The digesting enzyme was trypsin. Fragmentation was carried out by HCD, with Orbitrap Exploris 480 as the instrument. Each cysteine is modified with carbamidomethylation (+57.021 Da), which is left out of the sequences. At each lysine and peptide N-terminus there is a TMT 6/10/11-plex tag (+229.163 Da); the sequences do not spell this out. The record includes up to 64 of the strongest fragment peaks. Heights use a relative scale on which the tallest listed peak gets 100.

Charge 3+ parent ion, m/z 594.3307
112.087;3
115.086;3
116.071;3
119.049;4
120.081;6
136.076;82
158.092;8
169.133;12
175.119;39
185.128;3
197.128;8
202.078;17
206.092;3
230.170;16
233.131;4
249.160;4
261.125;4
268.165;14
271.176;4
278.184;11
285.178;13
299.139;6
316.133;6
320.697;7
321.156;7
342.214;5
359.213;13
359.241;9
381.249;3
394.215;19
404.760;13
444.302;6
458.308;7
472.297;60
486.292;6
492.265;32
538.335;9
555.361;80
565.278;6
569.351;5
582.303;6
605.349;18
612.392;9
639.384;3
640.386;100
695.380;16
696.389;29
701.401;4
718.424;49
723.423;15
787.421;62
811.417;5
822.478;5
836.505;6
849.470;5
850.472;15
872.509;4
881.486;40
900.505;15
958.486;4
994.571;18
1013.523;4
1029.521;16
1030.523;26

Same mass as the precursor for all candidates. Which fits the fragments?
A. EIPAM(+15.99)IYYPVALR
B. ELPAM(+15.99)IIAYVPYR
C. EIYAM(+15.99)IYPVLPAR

EIPAM(+15.99)IYYPVALR, candidate A.

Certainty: 0.90
Matched peaks: b4 = 640.386; Imm-Y = 136.076; y5 = 555.361; b5 = 787.421; b2 = 472.297; y6 = 718.424; y7 = 881.486; y1 = 175.119; y8 = 994.571; intact tag = 230.170; b5-CH4SO = 723.423; b6 = 900.505; int(PVA) = 268.165; b1 = 359.213; int(PV-CO) = 169.133; y5++ = 278.184; y3 = 359.241; a4 = 612.392; y5-NH3 = 538.335; y1-NH3 = 158.092; int(PV) = 197.128; y4 = 458.308; int(PAM(+15.99)) = 316.133; a2 = 444.302; b6-CH4SO = 836.505; y3-NH3 = 342.214; b3 = 569.351; int(M(+15.99)I) = 261.125; int(M(+15.99)I-CO) = 233.131; a6 = 872.509; y2-NH3 = 271.176; y6-NH3 = 701.401; int(PVAL) = 381.249; int(AL) = 185.128; Imm-R-NH3 = 112.087